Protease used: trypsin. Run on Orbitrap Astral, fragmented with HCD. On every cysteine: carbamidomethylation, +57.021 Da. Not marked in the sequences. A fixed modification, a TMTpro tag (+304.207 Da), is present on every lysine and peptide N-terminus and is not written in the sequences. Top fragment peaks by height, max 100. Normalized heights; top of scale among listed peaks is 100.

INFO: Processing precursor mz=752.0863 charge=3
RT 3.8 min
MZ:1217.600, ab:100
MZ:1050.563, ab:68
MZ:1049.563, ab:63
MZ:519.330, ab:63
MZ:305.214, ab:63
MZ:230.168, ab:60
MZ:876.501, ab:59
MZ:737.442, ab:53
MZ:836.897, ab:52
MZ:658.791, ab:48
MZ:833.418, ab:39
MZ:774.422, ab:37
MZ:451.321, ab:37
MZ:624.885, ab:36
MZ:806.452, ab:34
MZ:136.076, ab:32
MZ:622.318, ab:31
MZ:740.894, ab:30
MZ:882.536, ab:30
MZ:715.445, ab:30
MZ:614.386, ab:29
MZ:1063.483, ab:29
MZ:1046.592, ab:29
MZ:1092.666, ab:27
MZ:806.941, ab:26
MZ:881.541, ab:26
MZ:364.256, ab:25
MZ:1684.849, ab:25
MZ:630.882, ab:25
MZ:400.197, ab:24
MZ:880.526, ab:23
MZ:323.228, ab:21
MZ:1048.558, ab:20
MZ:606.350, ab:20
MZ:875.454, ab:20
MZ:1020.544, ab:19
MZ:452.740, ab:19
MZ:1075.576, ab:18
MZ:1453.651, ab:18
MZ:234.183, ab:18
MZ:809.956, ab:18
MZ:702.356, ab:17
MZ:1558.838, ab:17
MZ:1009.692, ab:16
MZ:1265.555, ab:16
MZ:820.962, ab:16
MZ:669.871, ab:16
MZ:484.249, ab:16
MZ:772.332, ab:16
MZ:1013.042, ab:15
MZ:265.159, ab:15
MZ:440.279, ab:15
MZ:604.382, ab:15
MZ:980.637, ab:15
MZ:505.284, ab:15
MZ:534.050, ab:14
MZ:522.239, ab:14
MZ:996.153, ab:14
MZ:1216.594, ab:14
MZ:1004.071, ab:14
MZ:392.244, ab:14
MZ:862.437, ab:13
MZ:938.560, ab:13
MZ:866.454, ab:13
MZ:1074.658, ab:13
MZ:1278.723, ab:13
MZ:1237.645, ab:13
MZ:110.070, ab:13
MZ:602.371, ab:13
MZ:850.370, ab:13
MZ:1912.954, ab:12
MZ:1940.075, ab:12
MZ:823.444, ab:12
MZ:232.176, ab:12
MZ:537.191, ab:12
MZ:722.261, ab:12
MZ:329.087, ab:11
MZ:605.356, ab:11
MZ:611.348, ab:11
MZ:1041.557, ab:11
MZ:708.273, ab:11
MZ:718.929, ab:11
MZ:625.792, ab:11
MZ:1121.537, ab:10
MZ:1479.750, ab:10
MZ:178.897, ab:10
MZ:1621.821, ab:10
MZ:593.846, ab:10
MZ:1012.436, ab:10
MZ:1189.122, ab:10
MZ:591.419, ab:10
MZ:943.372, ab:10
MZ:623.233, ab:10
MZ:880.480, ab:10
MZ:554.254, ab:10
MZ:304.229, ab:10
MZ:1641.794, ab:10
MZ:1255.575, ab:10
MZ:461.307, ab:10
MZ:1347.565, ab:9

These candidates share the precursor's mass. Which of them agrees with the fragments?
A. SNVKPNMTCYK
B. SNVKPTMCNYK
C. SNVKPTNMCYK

It's A: SNVKPNMTCYK.

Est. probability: 99%
Peak labels:
- imm. Y, 136.076
- whole tag, 305.214
- a1, 364.256
- b1, 392.244
- y1, 451.321
- b4++, 519.330
- b3, 605.356
- y2, 614.386
- b6++, 624.885
- y3, 774.422
- y4, 875.454
- y7, 1217.600